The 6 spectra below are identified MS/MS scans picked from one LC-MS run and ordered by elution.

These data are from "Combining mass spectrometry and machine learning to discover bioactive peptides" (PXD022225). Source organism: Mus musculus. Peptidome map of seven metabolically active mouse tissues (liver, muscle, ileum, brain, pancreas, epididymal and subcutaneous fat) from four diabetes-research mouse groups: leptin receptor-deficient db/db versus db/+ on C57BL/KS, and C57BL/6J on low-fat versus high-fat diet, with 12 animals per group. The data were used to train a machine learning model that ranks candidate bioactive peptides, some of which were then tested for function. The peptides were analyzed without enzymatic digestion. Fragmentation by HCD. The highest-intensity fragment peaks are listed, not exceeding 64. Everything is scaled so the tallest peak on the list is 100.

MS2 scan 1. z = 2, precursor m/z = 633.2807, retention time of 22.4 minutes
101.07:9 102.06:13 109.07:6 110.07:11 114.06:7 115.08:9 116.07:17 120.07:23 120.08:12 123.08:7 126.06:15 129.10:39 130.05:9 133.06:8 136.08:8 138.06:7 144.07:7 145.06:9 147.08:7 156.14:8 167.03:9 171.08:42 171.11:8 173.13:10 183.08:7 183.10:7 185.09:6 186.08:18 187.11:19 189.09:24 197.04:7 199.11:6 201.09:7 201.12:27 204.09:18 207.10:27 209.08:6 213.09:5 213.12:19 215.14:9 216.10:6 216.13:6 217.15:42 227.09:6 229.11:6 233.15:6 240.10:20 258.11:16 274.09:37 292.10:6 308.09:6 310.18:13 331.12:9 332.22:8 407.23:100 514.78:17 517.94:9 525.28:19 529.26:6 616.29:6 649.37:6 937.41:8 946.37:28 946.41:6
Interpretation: [Acetyl]-ASGADSKGDDLST
Probability: 99%
Close rivals: none in contention
Identified fragments: {"120.07": "y1", "207.10": "y2", "937.41": "y9", "114.06": "b1", "201.09": "b2", "258.11": "b3", "946.37": "b10", "102.06": "y1-H2O", "189.09": "y2-H2O", "183.08": "b2-H2O", "240.10": "b3-H2O"}

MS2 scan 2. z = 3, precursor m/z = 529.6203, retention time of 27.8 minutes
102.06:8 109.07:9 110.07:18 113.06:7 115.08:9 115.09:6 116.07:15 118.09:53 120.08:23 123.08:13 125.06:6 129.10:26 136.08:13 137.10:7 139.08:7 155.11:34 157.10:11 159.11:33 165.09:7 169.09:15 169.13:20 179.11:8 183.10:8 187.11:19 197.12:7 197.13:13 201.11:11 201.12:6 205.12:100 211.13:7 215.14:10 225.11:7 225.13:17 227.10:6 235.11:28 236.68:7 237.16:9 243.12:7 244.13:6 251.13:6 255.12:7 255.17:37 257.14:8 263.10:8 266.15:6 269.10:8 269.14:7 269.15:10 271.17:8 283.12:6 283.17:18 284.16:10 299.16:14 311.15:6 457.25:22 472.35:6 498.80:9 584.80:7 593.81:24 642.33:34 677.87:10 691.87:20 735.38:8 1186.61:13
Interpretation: VGSGGKGKSGEIEPVSV
Probability: 90%
Close rivals: none in contention
Identified fragments: {"118.09": "y1", "205.12": "y2", "157.10": "b2", "244.13": "b3", "1186.61": "b13", "593.81": "b13²⁺", "642.33": "b14²⁺", "691.87": "b15²⁺", "735.38": "b16²⁺", "187.11": "y2-H2O", "584.80": "b13-H2O²⁺", "129.10": "a2", "266.15": "int PVS-H2O", "284.16": "int PVS", "102.06": "E immonium"}

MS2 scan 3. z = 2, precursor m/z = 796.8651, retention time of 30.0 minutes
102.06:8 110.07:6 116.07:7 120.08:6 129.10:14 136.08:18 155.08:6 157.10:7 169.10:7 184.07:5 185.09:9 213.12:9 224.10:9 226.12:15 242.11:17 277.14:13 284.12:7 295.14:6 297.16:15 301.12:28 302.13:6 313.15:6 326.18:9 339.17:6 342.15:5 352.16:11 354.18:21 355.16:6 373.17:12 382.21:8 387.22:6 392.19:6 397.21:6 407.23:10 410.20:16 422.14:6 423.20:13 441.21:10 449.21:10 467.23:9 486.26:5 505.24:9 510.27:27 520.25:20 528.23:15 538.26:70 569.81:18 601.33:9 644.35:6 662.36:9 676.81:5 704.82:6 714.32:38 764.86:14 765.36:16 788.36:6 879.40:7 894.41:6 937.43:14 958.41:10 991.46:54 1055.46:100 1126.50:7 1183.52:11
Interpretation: PSGPAGAPPM[Oxidation]PGGPHSY
Probability: 99%
Close rivals: none in contention
Identified fragments: {"714.32": "y7", "958.41": "y9", "1055.46": "y10", "528.23": "y10²⁺", "1126.50": "y11", "1183.52": "y12", "704.82": "y15²⁺", "185.09": "b2", "242.11": "b3", "339.17": "b4", "410.20": "b5", "467.23": "b6", "538.26": "b7", "879.40": "b10", "894.41": "y9-CH4SO", "991.46": "y10-CH4SO", "224.10": "b3-H2O", "392.19": "b5-H2O", "449.21": "b6-H2O", "520.25": "b7-H2O", "157.10": "a2", "382.21": "a5", "510.27": "a7", "764.86": "p-CH4SO²⁺", "155.08": "int GP", "169.10": "int PA", "226.12": "int GPA", "297.16": "int PAGA", "313.15": "int SGPA", "342.15": "int PPM[Oxidation]", "110.07": "H immonium", "136.08": "Y immonium", "765.36": "p-CH4SO²⁺ 13C"}

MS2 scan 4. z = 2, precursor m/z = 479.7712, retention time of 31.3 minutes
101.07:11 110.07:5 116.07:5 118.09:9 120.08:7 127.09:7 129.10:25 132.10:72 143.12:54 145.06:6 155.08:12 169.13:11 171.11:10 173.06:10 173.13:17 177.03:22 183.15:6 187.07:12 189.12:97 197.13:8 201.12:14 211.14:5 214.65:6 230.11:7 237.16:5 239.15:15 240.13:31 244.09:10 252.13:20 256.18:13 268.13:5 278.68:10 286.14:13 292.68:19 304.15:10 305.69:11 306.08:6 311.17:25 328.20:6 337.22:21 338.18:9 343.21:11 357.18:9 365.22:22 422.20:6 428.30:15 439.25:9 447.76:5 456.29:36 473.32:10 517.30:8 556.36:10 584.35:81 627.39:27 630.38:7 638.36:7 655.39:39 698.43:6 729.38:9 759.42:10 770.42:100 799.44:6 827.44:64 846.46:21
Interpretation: VRSIQADGL
Probability: 99%
Close rivals: none in contention
Identified fragments: {"132.10": "y1", "189.12": "y2", "304.15": "y3", "256.18": "b2", "343.21": "b3", "456.29": "b4", "584.35": "b5", "292.68": "b5²⁺", "655.39": "b6", "328.20": "b6²⁺", "770.42": "b7", "827.44": "b8", "171.11": "y2-H2O", "286.14": "y3-H2O", "357.18": "y4-H2O", "239.15": "b2-NH3", "638.36": "b6-NH3", "428.30": "a4", "556.36": "a5", "627.39": "a6", "799.44": "a8", "145.06": "int DG-CO", "173.06": "int DG", "173.13": "int SI-CO", "187.07": "int AD", "201.12": "int SI", "244.09": "int ADG", "101.07": "Q immonium"}

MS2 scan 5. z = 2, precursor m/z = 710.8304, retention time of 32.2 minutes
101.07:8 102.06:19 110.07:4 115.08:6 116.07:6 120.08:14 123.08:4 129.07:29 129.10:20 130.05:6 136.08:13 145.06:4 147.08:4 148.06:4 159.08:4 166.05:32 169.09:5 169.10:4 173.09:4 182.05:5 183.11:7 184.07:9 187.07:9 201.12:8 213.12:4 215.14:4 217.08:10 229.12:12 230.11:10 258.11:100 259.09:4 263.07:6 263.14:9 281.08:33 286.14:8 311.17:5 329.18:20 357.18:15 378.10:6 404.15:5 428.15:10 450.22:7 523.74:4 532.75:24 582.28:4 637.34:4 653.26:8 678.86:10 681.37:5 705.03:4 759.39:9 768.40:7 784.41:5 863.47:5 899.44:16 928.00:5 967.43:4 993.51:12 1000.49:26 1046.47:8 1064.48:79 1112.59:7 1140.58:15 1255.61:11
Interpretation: AGEVPARSPGAFDM[Oxidation]
Probability: 99%
Close rivals: none in contention
Identified fragments: {"166.05": "y1", "281.08": "y2", "428.15": "y3", "653.26": "y6", "967.43": "y9", "1064.48": "y10", "532.75": "y10²⁺", "582.28": "y11²⁺", "129.07": "b2", "258.11": "b3", "357.18": "b4", "681.37": "b7", "768.40": "b8", "993.51": "b11", "1140.58": "b12", "1255.61": "b13", "217.08": "y2-CH4SO", "263.07": "y2-H2O", "1000.49": "y10-CH4SO", "1046.47": "y10-H2O", "523.74": "y10-H2O²⁺", "101.07": "a2", "230.11": "a3", "329.18": "a4", "1112.59": "a12", "159.08": "int GE-CO", "169.10": "int PA", "187.07": "int GE", "201.12": "int EV-CO", "229.12": "int EV", "286.14": "int GEV", "102.06": "E immonium", "120.08": "F immonium"}

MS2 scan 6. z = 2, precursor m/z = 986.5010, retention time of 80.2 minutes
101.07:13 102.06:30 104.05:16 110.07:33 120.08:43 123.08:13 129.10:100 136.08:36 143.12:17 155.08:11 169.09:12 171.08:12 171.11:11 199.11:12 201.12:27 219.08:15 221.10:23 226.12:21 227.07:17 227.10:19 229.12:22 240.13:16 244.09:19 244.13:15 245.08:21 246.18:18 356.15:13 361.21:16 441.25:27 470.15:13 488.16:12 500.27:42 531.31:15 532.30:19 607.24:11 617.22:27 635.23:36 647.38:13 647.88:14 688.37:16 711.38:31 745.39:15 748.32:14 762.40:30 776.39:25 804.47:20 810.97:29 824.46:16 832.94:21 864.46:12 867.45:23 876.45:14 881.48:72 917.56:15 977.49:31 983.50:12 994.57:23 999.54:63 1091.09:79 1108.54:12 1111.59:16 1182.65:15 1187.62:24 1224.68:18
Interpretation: EDENFILKHTGPGILSMA
Probability: 99%
Close rivals: none in contention
Identified fragments: {"221.10": "y2", "688.37": "y7", "745.39": "y8", "983.50": "y10", "1111.59": "y11", "1224.68": "y12", "864.46": "y16²⁺", "245.08": "b2", "488.16": "b4", "635.23": "b5", "748.32": "b6", "776.39": "b14²⁺", "832.94": "b15²⁺", "876.45": "b16²⁺", "227.07": "b2-H2O", "470.15": "b4-H2O", "617.22": "b5-H2O", "1108.54": "b9-H2O", "867.45": "b16-H2O²⁺", "102.06": "a1", "607.24": "a5", "977.49": "p-H2O²⁺", "104.05": "M immonium", "110.07": "H immonium", "120.08": "F immonium"}